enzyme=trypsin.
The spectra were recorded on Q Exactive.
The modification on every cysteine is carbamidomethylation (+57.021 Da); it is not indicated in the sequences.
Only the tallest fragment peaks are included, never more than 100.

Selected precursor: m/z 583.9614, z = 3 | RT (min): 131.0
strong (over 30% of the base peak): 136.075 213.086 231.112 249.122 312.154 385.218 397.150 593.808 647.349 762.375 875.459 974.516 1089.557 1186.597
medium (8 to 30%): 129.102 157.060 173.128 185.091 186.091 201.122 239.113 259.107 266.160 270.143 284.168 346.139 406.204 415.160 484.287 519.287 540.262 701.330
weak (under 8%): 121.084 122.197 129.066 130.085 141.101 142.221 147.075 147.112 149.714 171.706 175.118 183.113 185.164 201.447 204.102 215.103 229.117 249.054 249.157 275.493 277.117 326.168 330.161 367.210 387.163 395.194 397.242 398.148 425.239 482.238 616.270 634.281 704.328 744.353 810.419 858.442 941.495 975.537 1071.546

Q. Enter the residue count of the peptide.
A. It contains 15 residues.

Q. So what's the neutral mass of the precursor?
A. 1748.862 Da, the result of (m/z minus 1.00728) times 3.

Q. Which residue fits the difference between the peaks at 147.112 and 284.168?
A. A difference of 137.056 is observed; it matches histidine (H), residue mass 137.059.

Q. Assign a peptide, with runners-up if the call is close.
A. EFSSLPDVIDYVTHK 99%

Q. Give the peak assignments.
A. y1 = 147.112; y2 = 284.168; y3 = 385.218; y4 = 484.287; y5 = 647.349; y6 = 762.375; y7 = 875.459; y8 = 974.516; y9 = 1089.557; y10 = 1186.597; y10^2 = 593.808; b2 = 277.117; y1-18 = 129.102; y1-17 = 130.085; y2-18 = 266.160; y3-18 = 367.210; y9-18 = 1071.546; b2-18 = 259.107; b3-18 = 346.139; a2 = 249.122; int SL-28 = 173.128; int SL-18 = 183.113; int PD-28 = 185.091; int SL = 201.122; int PD = 213.086; int DV = 215.103; int ID = 229.117; int TH = 239.113; int PDV = 312.154; int LPD = 326.168; int LPDV = 425.239; int PDVID = 540.262; imm(Y) = 136.075

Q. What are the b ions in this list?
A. b2.

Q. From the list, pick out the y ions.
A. y1, y2, y3, y4, y5, y6, y7, y8, y9 and y10.